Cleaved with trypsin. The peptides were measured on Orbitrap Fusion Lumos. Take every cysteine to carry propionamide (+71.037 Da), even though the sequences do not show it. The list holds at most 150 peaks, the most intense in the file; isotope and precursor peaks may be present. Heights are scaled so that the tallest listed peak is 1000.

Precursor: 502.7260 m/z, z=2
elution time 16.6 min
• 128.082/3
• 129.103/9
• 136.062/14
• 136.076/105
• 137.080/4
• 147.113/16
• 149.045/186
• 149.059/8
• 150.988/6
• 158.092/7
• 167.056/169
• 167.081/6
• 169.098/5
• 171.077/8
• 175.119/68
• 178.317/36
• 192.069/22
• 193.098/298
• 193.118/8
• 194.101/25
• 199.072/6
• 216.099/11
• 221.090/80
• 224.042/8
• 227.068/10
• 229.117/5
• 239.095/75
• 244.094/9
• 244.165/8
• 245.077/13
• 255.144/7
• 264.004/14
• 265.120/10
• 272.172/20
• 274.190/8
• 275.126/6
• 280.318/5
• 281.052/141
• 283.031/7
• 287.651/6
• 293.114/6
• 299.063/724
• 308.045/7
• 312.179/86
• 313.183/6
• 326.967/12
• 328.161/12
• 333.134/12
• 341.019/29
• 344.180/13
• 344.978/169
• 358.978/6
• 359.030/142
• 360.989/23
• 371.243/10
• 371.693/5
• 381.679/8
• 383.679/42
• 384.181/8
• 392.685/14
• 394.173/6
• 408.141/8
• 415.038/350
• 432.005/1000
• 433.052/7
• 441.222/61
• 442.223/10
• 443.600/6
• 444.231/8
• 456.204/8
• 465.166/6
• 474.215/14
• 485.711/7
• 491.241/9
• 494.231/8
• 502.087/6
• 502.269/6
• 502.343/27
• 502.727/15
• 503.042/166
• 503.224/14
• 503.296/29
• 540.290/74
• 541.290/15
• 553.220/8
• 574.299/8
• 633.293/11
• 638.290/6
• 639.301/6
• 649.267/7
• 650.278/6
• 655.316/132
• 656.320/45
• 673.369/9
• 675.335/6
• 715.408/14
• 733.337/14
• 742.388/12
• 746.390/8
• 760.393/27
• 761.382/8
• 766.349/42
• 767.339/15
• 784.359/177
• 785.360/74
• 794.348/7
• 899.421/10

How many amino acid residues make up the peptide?
Residue count: 8.

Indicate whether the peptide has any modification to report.
Yes, the peptide carries deamidation on Q3.

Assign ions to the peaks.
175.119 y1 | 312.179 y2 | 441.222 y3 | 540.290 y4 | 655.316 y5 | 328.161 y5²⁺ | 784.359 y6 | 392.685 y6²⁺ | 474.215 y7²⁺ | 221.090 b2 | 465.166 b4 | 158.092 y1-NH3 | 638.290 y5-NH3 | 766.349 y6-H2O | 767.339 y6-NH3 | 383.679 y6-H2O²⁺ | 193.098 a2 | 502.727 parent²⁺ | 408.141 int(YQ[Deamidated]D) | 136.076 imm. Y | 137.080 imm. Y isotope | 194.101 a2 isotope | 313.183 y2 isotope | 384.181 y6-H2O²⁺ isotope | 442.223 y3 isotope | 503.224 parent²⁺ isotope | 541.290 y4 isotope | 656.320 y5 isotope | 785.360 y6 isotope

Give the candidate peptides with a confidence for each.
GYQ[Deamidated]DVEHR 0.99

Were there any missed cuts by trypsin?
The peptide contains none.

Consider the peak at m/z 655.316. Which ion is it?
The ion y5 accounts for m/z 655.316: the last 5 residues (DVEHR), charge 1+.

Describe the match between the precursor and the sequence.
Error in ppm: +1.5 (calculated m/z 502.7252).

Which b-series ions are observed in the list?
b2 and b4.